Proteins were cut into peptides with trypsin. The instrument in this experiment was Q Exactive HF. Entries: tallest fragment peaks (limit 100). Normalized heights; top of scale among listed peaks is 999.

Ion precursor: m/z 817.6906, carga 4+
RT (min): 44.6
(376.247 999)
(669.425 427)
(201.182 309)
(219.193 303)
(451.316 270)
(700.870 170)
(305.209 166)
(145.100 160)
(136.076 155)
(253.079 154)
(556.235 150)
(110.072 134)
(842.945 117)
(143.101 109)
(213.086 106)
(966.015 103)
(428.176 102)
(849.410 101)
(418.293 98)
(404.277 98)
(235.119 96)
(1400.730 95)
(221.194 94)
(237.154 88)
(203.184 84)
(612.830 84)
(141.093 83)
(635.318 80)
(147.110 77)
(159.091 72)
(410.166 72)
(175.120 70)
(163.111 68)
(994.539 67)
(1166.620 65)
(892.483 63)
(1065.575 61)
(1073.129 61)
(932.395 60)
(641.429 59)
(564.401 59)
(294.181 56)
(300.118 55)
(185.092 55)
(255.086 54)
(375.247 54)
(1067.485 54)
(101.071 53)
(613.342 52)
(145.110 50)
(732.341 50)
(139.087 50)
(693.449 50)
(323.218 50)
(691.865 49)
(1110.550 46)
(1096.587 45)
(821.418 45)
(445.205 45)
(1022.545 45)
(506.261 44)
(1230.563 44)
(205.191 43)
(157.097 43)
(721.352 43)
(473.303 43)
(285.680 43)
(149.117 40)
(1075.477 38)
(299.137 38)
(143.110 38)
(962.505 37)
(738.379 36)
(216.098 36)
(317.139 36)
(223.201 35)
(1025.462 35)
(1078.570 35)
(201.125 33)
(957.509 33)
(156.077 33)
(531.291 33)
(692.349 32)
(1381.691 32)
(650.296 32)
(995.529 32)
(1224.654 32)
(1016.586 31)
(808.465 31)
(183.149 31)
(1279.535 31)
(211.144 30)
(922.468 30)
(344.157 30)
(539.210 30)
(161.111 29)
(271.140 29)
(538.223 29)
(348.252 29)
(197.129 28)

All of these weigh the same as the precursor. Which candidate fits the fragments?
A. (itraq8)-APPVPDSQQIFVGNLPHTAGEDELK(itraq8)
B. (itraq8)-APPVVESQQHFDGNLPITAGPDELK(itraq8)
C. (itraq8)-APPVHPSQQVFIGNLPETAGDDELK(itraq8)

A = (itraq8)-APPVPDSQQIFVGNLPHTAGEDELK(itraq8). b and y ions matched: 18 for A, 9 for B and 7 for C.

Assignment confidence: near certain, 99%
Fragment matches: immonium Q (101.07), immonium H (110.07), internal VGN (271.14), internal PPV (294.18), internal PDS (300.12), internal SQQ (344.16), a_1 (348.25), b_1 (376.25), internal PDSQ (428.18), y_1 (451.32), b_2 (473.30), internal PPVPD (506.26), internal PDSQQ (556.24), y_2 (564.40), a_4 (641.43), b_4 (669.43), y_10-H2O++ (691.87), y_10-NH3++ (692.35), y_3 (693.45), y_10++ (700.87), y_4 (808.47), y_13++ (842.95), y_14++ (892.48), y_15-NH3++ (957.51), y_15++ (966.02), y_6 (994.54), y_16++ (1022.55), y_7 (1065.58), b_8-H2O (1078.57), b_8 (1096.59), y_8 (1166.62), b_9 (1224.65), y_10 (1400.73)